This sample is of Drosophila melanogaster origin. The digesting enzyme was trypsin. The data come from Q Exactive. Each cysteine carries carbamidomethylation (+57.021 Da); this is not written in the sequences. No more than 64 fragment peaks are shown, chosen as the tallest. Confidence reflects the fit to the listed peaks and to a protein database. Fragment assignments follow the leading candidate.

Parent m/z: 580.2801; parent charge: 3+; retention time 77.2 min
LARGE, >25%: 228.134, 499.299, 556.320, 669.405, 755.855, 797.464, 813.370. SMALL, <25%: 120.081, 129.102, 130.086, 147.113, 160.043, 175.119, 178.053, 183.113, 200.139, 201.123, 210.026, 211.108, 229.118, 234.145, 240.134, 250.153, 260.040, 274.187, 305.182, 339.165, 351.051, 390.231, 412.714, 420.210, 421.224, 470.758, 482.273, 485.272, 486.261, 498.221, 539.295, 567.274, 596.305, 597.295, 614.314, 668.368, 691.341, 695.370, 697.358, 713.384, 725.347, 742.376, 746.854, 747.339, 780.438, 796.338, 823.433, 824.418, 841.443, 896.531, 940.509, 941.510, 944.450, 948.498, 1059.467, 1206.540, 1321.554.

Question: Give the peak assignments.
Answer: 147.11 = y1, 234.15 = y2, 305.18 = y3, 420.21 = y4, 567.27 = y5, 796.34 = y7, 691.34 = y12²⁺, 755.86 = y13²⁺, 813.37 = y14²⁺, 229.12 = b2, 129.10 = y1-H2O, 130.09 = y1-NH3, 746.85 = y13-H2O²⁺, 747.34 = y13-NH3²⁺, 211.11 = b2-H2O, 201.12 = a2, 120.08 = Imm-F

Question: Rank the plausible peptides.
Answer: LDETNRTLNDFDASK (very high)
Likely interfering peptide: VQKEEVQVQLGPQVR (3+), giving 175.12 = y1, 228.13 = b2, 274.19 = y2, 485.27 = b4, 499.30 = y4, 556.32 = y5, 614.31 = b5, 669.41 = y6, 713.38 = b6, 797.46 = y7, 841.44 = b7, 896.53 = y8, 940.51 = b8